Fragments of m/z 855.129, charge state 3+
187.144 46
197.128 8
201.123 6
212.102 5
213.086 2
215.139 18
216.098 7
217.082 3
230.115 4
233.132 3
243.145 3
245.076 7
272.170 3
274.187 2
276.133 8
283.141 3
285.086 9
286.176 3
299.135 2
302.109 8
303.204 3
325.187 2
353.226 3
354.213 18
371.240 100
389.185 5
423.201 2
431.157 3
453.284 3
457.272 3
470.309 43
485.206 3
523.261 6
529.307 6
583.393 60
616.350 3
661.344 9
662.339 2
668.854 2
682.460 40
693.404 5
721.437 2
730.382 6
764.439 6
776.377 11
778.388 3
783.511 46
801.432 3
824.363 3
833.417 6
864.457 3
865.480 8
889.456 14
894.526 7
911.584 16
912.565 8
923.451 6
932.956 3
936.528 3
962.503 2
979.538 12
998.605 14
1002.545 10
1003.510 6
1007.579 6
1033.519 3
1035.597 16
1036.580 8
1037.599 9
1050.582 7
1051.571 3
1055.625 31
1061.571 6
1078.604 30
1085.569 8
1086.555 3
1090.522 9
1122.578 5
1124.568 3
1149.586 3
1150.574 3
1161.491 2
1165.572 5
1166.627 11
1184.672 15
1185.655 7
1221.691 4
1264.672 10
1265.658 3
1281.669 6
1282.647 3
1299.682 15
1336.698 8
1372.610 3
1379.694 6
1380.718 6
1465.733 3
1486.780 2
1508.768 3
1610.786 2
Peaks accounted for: 187.14 a2, 197.13 b2-H2O, 201.12 internal TV, 212.10 internal QT-H2O, 215.14 b2, 216.10 internal SQ, 217.08 internal DE-CO, 230.12 internal QT, 243.15 internal AK(carb), 245.08 internal DE, 274.19 y2, 286.18 b3, 354.21 y3-NH3, 371.24 y3, 431.16 internal WDE, 453.28 y4-NH3, 457.27 b4, 470.31 y4, 583.39 y5, 682.46 y6, 693.40 b6, 764.44 b7, 783.51 y7, 865.48 b8, 894.53 y8-NH3, 911.58 y8, 932.96 b18-NH3++, 962.50 b10-NH3, 979.54 b10, 998.61 y9, 1037.60 y10-H2O, 1055.63 y10, 1061.57 b11-NH3, 1078.60 b11, 1166.63 y22-NH3++, 1184.67 y11, 1264.67 b12, 1281.67 y12-H2O, 1282.65 y12-NH3, 1299.68 y12, 1379.69 b13, 1508.77 b14
Candidate: TIAK(carb)VHATGGVWDEGSQTVIVPVR
Assignment confidence: 90%
Competing matches: n/a
Elemental formula: C113H183N33O35 | Monoisotopic mass: 2562.3554 Da | Matched intensity: 69% | Bonds covered: 19 of 23 | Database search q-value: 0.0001 | Protein match: C1q domain-containing protein (DPMN_087545, A0A9D4KSK7) | Measured neutral mass: 2562.365 Da

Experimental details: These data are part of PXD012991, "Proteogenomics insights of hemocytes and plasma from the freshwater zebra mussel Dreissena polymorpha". The sample derives from Dreissena polymorpha. Digested with trypsin. Instrument | Q Exactive.